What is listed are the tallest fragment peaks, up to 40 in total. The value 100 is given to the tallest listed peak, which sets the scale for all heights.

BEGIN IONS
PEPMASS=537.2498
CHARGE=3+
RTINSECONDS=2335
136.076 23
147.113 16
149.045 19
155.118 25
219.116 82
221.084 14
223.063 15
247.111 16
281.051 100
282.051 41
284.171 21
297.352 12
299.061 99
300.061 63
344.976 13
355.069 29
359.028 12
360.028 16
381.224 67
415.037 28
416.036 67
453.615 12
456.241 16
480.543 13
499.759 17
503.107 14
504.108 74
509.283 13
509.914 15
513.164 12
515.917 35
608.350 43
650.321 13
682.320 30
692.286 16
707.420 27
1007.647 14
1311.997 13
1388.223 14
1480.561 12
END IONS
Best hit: M(ox)VSDYSGM(ox)VVQPHK, probability 0.99
Calculated mass: 1608.7276 Da
Error: -0.0 ppm
Cleavages seen: 9 of 13
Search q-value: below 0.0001
Neutral mass: 1608.728 Da
Ions assigned:
m/z 136.076: imm Y
m/z 147.113: y1
m/z 219.116: a2
m/z 247.111: b2
m/z 284.171: y2
m/z 381.224: y3
m/z 456.241: y8^2
m/z 499.759: y9^2
m/z 509.283: y4
m/z 515.917: parent-CH4SO^3
m/z 608.350: y5
m/z 650.321: y12-CH4SO^2
m/z 682.320: y12^2
m/z 692.286: b7-CH4SO
m/z 707.420: y6

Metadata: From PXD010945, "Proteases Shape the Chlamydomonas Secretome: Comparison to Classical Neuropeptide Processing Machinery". Sample source (organism): Chlamydomonas reinhardtii. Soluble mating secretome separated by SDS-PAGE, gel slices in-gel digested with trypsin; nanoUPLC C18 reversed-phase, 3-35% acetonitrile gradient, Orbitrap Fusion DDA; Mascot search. Experimental condition: material: soluble secretome of mating gametes; extract: SDS-PAGE gel slice, tryptic digest. The digestion used trypsin. Measurements were performed with Orbitrap Fusion as the instrument.